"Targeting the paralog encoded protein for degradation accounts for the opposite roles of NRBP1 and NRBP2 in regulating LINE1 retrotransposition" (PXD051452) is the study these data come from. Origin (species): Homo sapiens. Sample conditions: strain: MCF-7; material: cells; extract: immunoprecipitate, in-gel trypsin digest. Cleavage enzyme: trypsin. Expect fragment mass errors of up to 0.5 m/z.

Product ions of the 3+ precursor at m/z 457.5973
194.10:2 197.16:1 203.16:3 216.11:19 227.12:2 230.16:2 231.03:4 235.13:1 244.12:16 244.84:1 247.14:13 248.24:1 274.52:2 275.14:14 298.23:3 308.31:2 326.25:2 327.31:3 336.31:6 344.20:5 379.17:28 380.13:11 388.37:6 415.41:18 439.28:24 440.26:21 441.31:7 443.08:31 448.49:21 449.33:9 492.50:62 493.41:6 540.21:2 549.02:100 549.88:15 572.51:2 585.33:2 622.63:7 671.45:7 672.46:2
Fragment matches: 275.14 y3, 308.31 y6^2+, 492.50 y10^2+, 379.17 b8^2+, 549.02 b11^2+, 244.12 y5^2+ or b5^2+, 443.08 b9^2+ or y9^2+
Peptide call: ESGIVVNGQLVGAK, probability 30%